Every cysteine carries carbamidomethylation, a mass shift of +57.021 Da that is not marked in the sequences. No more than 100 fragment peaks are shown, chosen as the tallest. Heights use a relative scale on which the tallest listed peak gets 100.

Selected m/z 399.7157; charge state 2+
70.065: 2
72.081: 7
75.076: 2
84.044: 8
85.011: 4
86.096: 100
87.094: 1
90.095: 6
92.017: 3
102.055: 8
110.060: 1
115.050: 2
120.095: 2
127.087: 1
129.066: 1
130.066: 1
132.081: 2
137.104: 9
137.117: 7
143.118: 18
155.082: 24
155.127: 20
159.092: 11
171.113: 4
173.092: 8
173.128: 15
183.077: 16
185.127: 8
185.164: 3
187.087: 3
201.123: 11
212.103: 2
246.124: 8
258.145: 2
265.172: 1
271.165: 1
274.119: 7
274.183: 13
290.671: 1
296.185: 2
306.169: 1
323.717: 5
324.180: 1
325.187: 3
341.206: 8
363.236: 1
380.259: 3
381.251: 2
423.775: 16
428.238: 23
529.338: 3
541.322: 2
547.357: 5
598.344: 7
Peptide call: EAGLSWK(+8.01), confident
Modifications: a heavy SILAC label on K7
Formula: C30[13C]6H55N7[15N]2O11
Calculated mass: 797.4163 Da
Share of listed intensity explained: 68%
Bonds covered: 5 of 6
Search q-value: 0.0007
Protein's organism: Homo sapiens
Observed mass: 797.417 Da
Residues whose order the peaks leave open: E1-A2
Peak identities:
84.044,imm(E-H2O)
86.096,imm(L/I)
102.055,a1
129.066,internal AG
137.117,y1-H2O
143.118,internal GL-CO
155.127,y1
159.092,imm(W)
171.113,internal GL
173.092,a2
173.128,internal LS-CO
183.077,b2-H2O
201.123,internal LS
246.124,internal SW-CO
258.145,internal GLS
271.165,y4^2
274.119,internal SW
290.671,y5-H2O^2
324.180,y2-NH3
341.206,y2
428.238,y3
541.322,y4
598.344,y5

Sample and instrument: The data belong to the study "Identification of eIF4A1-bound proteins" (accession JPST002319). The sample was sourced from Homo sapiens. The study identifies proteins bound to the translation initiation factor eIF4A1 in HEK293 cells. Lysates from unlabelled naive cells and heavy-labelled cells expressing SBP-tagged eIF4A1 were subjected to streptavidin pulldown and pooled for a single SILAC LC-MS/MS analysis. The digestion used trypsin. The mass spectrometer was Q Exactive.